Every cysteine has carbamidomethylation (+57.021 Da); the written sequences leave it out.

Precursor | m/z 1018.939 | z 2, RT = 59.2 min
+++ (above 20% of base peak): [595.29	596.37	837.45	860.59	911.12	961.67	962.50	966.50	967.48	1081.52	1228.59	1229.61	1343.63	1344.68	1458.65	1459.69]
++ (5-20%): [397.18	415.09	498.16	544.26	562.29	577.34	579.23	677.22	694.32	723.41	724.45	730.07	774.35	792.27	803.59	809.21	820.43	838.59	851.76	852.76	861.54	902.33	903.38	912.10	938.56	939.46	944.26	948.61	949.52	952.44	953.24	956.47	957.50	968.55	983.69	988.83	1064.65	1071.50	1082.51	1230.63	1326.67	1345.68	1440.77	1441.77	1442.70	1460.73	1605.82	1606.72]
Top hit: N[Deamidated]TTNFDDFDENKPTYSK - 0.65; alternatively NTTN[Deamidated]FDDFDENKPTYSK - 0.30
Fragment annotation (first sequence):
ion	m/z
y3+	397.18
y4+	498.16
y5+	595.29
y6+	723.41
y7+	837.45
y8+	966.50
y9+	1081.52
y10+	1228.59
y11+	1343.63
y12+	1458.65
y12++	730.07
y13+	1605.82
y13++	803.59
y14++	860.59
y15++	911.12
y16++	961.67
b5+	579.23
b6+	694.32
b7+	809.21
b8+	956.47
b9+	1071.50
y5-H2O+	577.34
y7-NH3+	820.43
y11-NH3+	1326.67
y12-H2O+	1440.77
y16-H2O++	952.44
b4-NH3+	415.09
b5-NH3+	562.29
b6-NH3+	677.22
b7-NH3+	792.27
y5+ isotope	596.37
y6+ isotope	724.45
y7+ isotope	838.59
b8+ isotope	957.50
y8+ isotope	967.48
y9+ isotope	1082.51
y10+ isotope	1229.61
y11+ isotope	1344.68
y12+ isotope	1459.69
y13+ isotope	1606.72

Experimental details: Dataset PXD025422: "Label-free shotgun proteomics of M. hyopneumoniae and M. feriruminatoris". Species listed for the study: Mesomycoplasma hyopneumoniae 232 and Mycoplasma feriruminatoris. Protease: trypsin. Which instrument and fragmentation? LTQ Orbitrap Velos and CID. Low-resolution MS/MS; allow 0.5 m/z on fragment masses.